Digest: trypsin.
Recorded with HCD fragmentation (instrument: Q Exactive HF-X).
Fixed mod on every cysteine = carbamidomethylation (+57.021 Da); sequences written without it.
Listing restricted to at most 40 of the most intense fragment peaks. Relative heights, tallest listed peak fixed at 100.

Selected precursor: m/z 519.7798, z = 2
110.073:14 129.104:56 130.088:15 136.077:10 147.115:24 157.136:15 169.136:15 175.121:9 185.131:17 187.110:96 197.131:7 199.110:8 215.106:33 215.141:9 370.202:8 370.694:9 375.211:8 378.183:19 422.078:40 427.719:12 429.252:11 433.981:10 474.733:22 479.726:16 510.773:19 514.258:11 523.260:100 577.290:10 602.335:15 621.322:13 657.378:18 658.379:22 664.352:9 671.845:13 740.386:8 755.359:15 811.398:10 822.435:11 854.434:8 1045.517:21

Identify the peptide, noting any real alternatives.
ALVHDQPMK
Probability correct: 99%

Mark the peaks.
129.104 = y1-H2O, 147.115 = y1, 378.183 = y6^2, 510.773 = parent-H2O^2, 185.131 = b2, 755.359 = y6, 157.136 = a2, 130.088 = y1-NH3, 110.073 = immonium H, 427.719 = y7^2, 664.352 = b6, 854.434 = y7, 375.211 = y3

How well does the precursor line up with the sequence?
Error in ppm: +11.8 (calculated m/z 519.7737).

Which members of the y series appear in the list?
y1, y3, y6 and y7.

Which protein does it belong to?
Cytochrome ubiquinol oxidase subunit I (CKN69_00725, A0A2R7ZY98, Carnobacterium divergens), residues 243 to 251; it is shared, with other genes numbering 1.